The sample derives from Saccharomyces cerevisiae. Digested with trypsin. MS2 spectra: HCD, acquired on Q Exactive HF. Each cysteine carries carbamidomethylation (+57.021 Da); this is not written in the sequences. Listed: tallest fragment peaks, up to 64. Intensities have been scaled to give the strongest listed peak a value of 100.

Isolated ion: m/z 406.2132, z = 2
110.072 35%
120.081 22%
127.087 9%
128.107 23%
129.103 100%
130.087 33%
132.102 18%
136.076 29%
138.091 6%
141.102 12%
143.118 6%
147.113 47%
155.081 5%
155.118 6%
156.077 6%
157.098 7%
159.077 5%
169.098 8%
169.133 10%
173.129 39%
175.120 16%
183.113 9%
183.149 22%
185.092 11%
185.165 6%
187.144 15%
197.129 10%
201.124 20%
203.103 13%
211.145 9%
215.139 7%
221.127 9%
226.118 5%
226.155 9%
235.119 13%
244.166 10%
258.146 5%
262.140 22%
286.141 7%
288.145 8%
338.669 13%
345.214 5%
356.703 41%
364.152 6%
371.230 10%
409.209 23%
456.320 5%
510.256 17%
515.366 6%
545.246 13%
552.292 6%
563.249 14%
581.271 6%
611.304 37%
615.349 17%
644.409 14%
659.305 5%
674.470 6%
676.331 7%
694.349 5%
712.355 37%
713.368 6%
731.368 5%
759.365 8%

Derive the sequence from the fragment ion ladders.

For precursor m/z 406.2132 and charge 2+: neutral mass 810.412 Da.

y ions in order from the C-terminus, measured from water plus a proton (19.018):
y1 147.113: +128.095 = K
y2 262.140: +115.027 = D
y3 409.209: +147.069 = F
y4 510.256: +101.047 = T
y5 611.304: +101.048 = T
y6 712.355: +101.051 = T
Spacing between the final y ion and MH+: 99.06 = V

Matched to VTTTFDK, 810.412 Da calc.

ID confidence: 99%
Peaks accounted for: immonium F 120.081, y1-H2O+ 129.103, y1-NH3+ 130.087, y1+ 147.113, a2+ 173.129, b2-H2O+ 183.113, b2+ 201.124, y2+ 262.140, TFD internal 364.152, y3+ 409.209, y4+ 510.256, y5+ 611.304, y6+ 712.355